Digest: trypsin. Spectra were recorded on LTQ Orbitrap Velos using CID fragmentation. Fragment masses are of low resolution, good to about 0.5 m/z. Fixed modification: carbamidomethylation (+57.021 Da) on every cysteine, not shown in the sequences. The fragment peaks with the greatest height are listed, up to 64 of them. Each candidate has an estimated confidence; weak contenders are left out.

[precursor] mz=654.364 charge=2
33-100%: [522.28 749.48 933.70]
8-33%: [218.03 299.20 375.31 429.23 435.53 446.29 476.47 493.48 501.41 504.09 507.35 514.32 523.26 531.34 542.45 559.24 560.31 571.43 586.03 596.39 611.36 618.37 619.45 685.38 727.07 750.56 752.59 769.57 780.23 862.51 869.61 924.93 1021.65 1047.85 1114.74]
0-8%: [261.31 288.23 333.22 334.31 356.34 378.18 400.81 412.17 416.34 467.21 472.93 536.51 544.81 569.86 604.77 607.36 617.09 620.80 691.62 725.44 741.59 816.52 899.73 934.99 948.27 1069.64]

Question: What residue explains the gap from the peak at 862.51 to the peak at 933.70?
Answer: For a gap of 71.19, the match is alanine (A), with residue mass 71.04.

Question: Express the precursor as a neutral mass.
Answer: Mass (neutral) 1306.713 Da, computed as (m/z − 1.00728) × 2.

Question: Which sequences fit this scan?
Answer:
1) FLNALNLSM[Oxidation]IR (prob. 0.90)

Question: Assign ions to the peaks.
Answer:
mz,ion
288.23,y2
522.28,y4
749.48,y6
862.51,y7
933.70,y8
261.31,b2
375.31,b3
446.29,b4
559.24,b5
618.37,y5-NH3
429.23,b4-NH3
542.45,b5-NH3
769.57,b7-NH3
523.26,y4 isotope
750.56,y6 isotope